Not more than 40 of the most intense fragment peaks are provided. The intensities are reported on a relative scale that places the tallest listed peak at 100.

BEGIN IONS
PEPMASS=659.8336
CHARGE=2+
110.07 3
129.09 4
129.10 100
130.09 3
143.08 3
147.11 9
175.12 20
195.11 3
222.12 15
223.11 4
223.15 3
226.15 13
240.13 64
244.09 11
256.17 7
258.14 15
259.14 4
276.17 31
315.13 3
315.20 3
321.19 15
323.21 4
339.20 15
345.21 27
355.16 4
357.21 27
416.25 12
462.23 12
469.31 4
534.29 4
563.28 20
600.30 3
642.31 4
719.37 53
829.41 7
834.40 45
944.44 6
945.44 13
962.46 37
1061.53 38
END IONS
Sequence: EKVQDGVTGETR, confident, 99%
Mods: none
Formula: C53H91N17O22
Intensity explained: 62%
Cleavages seen: 8 of 11
Source protein: Protein kinase gsk3 (prk-1, V5ILY7)
Order not shown by the fragments: E1-K2, G6-V7, G9-E10
Peak annotations: 240.13 [b2-18]; 719.37 [y7]; 834.40 [y8]; 1061.53 [y10]; 962.46 [y9]; 276.17 [y2]; 357.21 [b3]; 175.12 [y1]; 563.28 [y5]; 258.14 [b2]; 339.20 [b3-18]; 945.44 [y9-17]; 462.23 [y4]; 244.09 [int. QD]; 944.44 [y9-18]; 259.14 [y2-17]; 600.30 [b5]

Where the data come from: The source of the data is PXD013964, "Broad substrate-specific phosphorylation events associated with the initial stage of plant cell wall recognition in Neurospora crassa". Taxonomy: Neurospora crassa. The sample: strain: FGSC 2489; genotype: wild type; medium: Vogel's salts, pre-grown on 2% sucrose; treatment: D-galacturonic acid + L-rhamnose; dose: 1 mM each; time: 2 minute. Enzyme: trypsin. Spectra were acquired on Q Exactive.